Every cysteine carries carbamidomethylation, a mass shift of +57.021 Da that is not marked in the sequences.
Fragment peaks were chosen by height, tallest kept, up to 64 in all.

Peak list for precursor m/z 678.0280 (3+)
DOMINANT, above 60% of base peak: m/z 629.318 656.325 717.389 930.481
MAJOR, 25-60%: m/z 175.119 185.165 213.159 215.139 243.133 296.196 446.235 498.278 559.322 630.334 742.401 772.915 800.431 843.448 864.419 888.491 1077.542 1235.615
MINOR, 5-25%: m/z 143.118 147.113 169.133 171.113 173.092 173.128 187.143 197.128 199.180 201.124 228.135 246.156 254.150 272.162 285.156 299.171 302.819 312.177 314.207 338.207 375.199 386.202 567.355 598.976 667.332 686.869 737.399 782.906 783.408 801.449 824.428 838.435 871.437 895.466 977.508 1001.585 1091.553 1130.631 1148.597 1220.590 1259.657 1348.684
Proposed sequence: LGNTQGIISAFSTIMSVHR
Est. probability: 99%
Lower-ranked matches: nothing close
Mods: none; Elemental formula: C88H146N26O27S; Matched intensity: 36%; Backbone bonds with an ion: 13 of 18; Protein: ATP synthase peripheral stalk subunit OSCP, mitochondrial (Atp5po, Q9DB20); Stretches of unproven order: L1-G2, Q5-I8, S16-V17
Peaks accounted for: {"143.118": "a2+", "171.113": "b2+", "175.119": "y1+", "254.150": "int(ISA-H2O)", "272.162": "int(ISA)", "285.156": "b3+", "296.196": "int(IIS-H2O)", "299.171": "int(QGI)", "312.177": "y2+", "314.207": "int(IIS)", "386.202": "b4+", "498.278": "y4+", "629.318": "y5+", "667.332": "b7-NH3+", "742.401": "y6+", "843.448": "y7+", "930.481": "y8+", "1077.542": "y9+", "1148.597": "y10+", "1235.615": "y11+"}

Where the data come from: Biological source: Mus musculus. Sample details: strain: C57BL/6; material: jejunum enterocytes. Digestion of the proteins employed trypsin. Fragmentation = HCD.